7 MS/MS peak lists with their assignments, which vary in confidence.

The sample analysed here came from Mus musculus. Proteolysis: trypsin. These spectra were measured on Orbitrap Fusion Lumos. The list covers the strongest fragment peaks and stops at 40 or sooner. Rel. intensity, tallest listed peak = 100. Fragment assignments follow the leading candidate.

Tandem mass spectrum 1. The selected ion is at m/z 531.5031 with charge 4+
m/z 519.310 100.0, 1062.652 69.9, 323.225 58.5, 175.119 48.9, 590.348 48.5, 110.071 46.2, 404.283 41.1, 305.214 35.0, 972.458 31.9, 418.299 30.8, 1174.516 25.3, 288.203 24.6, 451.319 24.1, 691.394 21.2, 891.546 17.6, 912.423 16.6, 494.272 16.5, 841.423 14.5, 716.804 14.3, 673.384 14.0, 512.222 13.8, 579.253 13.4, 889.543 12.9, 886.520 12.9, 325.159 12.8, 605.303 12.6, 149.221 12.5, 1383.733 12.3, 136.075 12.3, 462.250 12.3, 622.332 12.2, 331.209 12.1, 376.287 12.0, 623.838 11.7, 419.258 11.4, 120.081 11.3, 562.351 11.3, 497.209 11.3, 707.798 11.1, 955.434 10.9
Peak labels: 175.119: y(1); 331.209: y(3); 494.272: y(4); 622.332: y(5); 1174.516: y(10); 716.804: y(12)²⁺; 404.283: b(1); 519.310: b(2); 590.348: b(3); 691.394: b(4); 605.303: y(5)-NH3; 579.253: y(10)-NH3²⁺; 707.798: y(12)-H2O²⁺; 673.384: b(4)-H2O; 376.287: a(1); 562.351: a(3); 136.075: immonium Y; 305.214: whole tag
Proposed peptides:
- (tmtpro)-VDATEESDLAQQYGVR + a calcium ion in place of two protons (+37.947 Da) (site open) (prob. 0.90)
Taxon: Mus musculus

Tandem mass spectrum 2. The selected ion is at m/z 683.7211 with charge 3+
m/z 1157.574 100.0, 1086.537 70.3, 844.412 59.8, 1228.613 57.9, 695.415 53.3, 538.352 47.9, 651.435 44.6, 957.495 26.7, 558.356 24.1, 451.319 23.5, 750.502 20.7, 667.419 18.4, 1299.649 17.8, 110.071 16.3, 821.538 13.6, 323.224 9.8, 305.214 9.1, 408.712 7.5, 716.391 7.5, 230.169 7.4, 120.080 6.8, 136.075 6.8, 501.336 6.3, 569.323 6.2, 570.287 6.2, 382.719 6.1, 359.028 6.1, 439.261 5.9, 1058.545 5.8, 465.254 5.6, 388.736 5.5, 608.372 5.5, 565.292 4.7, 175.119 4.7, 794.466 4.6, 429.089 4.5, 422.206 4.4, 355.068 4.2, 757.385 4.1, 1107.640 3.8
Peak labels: 451.319: y(1); 538.352: y(2); 651.435: y(3); 750.502: y(4); 821.538: y(5); 501.336: b(2); 558.356: b(3); 695.415: b(4); 844.412: b(5); 957.495: b(6); 1086.537: b(7); 1157.574: b(8); 1228.613: b(9); 1299.649: b(10); 570.287: b(8)-H2O²⁺; 667.419: a(4); 1058.545: a(7); 110.071: immonium H; 305.214: whole tag
Proposed peptides:
- [+304.2071]-PVGHC[+45.9877]LEAAAVLSK[+304.2071] (prob. 0.90)
Taxon: Mus musculus

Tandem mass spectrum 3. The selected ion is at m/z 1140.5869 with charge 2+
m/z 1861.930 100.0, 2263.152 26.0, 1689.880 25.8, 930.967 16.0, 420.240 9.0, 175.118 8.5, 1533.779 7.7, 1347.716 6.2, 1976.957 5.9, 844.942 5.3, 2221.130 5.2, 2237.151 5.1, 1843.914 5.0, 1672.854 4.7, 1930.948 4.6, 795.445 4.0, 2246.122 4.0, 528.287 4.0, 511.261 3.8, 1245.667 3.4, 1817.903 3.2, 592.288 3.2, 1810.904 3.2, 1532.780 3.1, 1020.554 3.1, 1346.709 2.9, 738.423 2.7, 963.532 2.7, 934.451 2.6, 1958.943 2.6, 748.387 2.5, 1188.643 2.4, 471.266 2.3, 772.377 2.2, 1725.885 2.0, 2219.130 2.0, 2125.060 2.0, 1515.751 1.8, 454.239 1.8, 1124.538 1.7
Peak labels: 175.118: y(1); 471.266: y(5); 528.287: y(6); 738.423: y(8); 795.445: y(9); 963.532: y(11); 1020.554: y(12); 1188.643: y(14); 1245.667: y(15); 1346.709: y(16); 1532.780: y(18); 844.942: y(19)²⁺; 930.967: y(21)²⁺; 420.240: b(1); 592.288: b(3); 748.387: b(4); 934.451: b(6); 454.239: y(5)-NH3; 511.261: y(6)-NH3; 1515.751: y(18)-NH3; 1843.914: y(21)-NH3
Proposed peptides:
- (tmtpro)-N(deam)GDRGETGPAGPAGPIGPAGAR (prob. 0.99)
Monoisotopic mass: 2279.1579 Da
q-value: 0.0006
Taxon: Mus musculus

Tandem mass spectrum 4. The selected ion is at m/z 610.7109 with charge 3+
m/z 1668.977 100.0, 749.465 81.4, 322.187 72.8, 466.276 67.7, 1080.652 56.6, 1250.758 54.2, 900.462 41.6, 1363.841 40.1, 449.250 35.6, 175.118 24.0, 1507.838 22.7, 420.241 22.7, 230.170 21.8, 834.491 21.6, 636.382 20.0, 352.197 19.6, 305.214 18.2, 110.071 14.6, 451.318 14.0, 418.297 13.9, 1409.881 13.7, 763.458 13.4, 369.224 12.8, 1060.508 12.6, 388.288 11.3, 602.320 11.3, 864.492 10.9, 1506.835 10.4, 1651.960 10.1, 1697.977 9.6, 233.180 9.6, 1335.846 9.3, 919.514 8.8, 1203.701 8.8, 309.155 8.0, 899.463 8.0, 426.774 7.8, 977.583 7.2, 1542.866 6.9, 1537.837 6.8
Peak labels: 175.118: y(1); 369.224: y(3); 466.276: y(4); 636.382: y(6); 749.465: y(7); 864.492: y(8); 977.583: y(9); 1409.881: y(10); 420.241: b(1); 426.774: b(2)²⁺; 1080.652: b(4); 1250.758: b(6); 1363.841: b(7); 352.197: y(3)-NH3; 449.250: y(4)-NH3; 1335.846: a(7); 305.214: whole tag
Proposed peptides:
- (tmtpro)-DK(tmtpro)IDIGLPPPR selected as M+1 (prob. 0.99)
Monoisotopic mass: 1828.1068 Da
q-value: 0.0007
Taxon: Mus musculus

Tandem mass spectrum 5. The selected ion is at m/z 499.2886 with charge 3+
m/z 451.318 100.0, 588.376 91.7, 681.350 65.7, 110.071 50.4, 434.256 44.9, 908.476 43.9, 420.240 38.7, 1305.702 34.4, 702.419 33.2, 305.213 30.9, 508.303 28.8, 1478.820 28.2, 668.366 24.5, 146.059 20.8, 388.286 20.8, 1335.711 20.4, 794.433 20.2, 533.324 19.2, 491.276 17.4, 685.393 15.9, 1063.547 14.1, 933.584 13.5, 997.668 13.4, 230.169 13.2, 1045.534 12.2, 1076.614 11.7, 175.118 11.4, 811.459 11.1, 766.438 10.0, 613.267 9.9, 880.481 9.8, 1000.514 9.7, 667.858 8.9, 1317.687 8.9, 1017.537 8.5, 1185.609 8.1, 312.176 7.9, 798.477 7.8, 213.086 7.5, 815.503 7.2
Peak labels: 451.318: y(1); 588.376: y(2); 702.419: y(3); 815.503: y(4); 1076.614: y(6); 420.240: b(1); 491.276: b(2); 681.350: b(3); 794.433: b(4); 908.476: b(5); 1045.534: b(6); 685.393: y(3)-NH3; 798.477: y(4)-NH3; 766.438: a(4); 880.481: a(5); 1017.537: a(6); 110.071: immonium H; 305.213: whole tag
Proposed peptides:
- (tmtpro)-DAW(kyn)LNHK(tmtpro) (prob. 0.90)
Monoisotopic mass: 1494.8440 Da
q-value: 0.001
Taxon: Mus musculus

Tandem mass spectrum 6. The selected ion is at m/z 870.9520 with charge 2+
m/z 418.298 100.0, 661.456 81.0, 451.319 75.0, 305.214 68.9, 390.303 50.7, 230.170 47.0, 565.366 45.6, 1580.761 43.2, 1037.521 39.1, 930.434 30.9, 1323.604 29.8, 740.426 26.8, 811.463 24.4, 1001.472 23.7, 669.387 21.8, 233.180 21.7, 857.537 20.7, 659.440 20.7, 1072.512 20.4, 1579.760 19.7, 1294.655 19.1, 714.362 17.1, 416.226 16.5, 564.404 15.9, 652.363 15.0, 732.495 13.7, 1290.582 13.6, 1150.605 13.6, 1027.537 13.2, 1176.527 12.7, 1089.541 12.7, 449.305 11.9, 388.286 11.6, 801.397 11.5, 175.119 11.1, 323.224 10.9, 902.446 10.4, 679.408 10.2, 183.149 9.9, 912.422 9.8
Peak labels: 451.319: y(1); 669.387: y(2); 740.426: y(3); 811.463: y(4); 1027.537: y(6); 1176.527: y(7); 1323.604: y(8); 418.298: b(1); 565.366: b(2); 714.362: b(3); 801.397: b(4); 930.434: b(5); 1001.472: b(6); 1072.512: b(7); 1290.582: b(8); 652.363: y(2)-NH3; 912.422: b(5)-H2O; 390.303: a(1); 902.446: a(5); 305.214: whole tag
Proposed peptides:
- [+304.2071]-IFC[+45.9877]SEAAW[+31.9898]K[+304.2071] (prob. 0.40)

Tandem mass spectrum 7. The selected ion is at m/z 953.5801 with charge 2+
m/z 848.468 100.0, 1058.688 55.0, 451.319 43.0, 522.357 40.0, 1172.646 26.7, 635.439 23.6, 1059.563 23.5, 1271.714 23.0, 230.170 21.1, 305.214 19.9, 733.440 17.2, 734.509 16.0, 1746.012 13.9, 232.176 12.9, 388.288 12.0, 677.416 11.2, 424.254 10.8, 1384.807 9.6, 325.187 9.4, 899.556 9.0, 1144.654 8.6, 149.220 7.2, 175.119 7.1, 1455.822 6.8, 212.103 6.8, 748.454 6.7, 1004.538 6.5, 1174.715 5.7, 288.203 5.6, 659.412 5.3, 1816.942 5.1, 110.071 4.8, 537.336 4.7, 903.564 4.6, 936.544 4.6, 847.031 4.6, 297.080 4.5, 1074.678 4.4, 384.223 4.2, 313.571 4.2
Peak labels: 451.319: y(1); 522.357: y(2); 635.439: y(3); 734.509: y(4); 1058.688: y(7); 733.440: b(3); 848.468: b(4); 1059.563: b(6); 1172.646: b(7); 1271.714: b(8); 1384.807: b(9); 1144.654: a(7); 212.103: internal PN; 325.187: internal PNI; 424.254: internal PNIV; 537.336: internal PNIVI; 305.214: whole tag
Proposed peptides:
- (tmtpro)-LSK(succ)DPNIVIAK(tmtpro) (prob. 0.90)
Monoisotopic mass: 1905.1432 Da
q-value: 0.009
Taxon: Mus musculus